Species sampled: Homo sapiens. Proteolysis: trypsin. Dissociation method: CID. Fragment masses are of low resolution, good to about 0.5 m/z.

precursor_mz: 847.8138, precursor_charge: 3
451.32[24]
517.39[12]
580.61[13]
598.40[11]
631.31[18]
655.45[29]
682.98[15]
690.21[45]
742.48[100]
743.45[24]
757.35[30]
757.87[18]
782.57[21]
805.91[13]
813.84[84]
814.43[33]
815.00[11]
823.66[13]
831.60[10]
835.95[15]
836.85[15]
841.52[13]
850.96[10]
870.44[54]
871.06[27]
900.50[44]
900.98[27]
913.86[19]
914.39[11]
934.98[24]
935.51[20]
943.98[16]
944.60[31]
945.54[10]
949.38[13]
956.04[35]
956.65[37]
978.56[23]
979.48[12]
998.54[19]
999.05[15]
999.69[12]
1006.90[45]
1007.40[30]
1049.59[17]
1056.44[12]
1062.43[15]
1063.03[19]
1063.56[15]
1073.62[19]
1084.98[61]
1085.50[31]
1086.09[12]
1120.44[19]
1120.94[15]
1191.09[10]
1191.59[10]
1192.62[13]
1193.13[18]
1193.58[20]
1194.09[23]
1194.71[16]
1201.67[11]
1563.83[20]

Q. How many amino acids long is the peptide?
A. 17 residues long.

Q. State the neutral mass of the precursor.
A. By the relation M = (m/z − 1.00728) × 3, M is 2540.420 Da.

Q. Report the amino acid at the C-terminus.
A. Lysine [K].

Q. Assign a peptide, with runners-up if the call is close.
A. [TMTpro]-IVLNSIEQYQAHVSGFK[TMTpro] (99%)

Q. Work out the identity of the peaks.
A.
| m/z | ion |
|---|---|
| 451.32 | y1 |
| 598.40 | y2 |
| 655.45 | y3 |
| 742.48 | y4 |
| 841.52 | y5 |
| 978.56 | y6 |
| 1049.59 | y7 |
| 956.65 | y14²⁺ |
| 1063.03 | y16²⁺ |
| 517.39 | b2 |
| 831.60 | b5 |
| 944.60 | b6 |
| 1073.62 | b7 |
| 1201.67 | b8 |
| 682.98 | b9²⁺ |
| 1563.83 | b11 |
| 782.57 | b11²⁺ |
| 850.96 | b12²⁺ |
| 900.50 | b13²⁺ |
| 943.98 | b14²⁺ |
| 934.98 | b14-H2O²⁺ |
| 743.45 | y4 iso1 |
| 945.54 | b6 iso1 |
| 979.48 | y6 iso1 |

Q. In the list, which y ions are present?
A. y1, y2, y3, y4, y5, y6, y7, y14 and y16.

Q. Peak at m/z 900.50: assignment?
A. That's b13²⁺ at m/z 900.50, in other words the first 13 residues (IVLNSIEQYQAHV), charge 2+.